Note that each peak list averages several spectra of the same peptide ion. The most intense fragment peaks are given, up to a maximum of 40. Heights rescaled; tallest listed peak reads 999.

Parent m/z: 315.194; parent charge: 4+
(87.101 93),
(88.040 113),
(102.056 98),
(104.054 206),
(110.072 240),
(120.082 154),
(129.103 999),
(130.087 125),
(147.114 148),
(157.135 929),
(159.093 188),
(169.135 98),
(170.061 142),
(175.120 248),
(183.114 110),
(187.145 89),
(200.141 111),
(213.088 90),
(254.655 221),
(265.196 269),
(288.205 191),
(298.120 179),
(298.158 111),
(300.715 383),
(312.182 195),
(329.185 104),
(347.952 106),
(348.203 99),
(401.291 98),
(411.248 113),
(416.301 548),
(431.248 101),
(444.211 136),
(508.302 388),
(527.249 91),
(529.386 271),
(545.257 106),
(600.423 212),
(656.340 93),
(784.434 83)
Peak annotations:
129.103: y1-H2O
416.301: y3
300.715: y5²⁺
529.386: y4
265.196: y4²⁺
600.423: y5
147.114: y1
444.211: b4
130.087: y1-NH3
88.040: immonium D
200.141: b2
183.114: b2-NH3
545.257: b5
329.185: b3
102.056: immonium E
527.249: b5-H2O
Best candidate: KAEDTLALLRK
Assignment confidence: 99%
Elemental formula: C55H100N16O17
Explained intensity: 46%
Bond coverage: 8 of 10
Species: Escherichia coli

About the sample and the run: Sample organism: Escherichia coli. MS2 fragmentation method: HCD.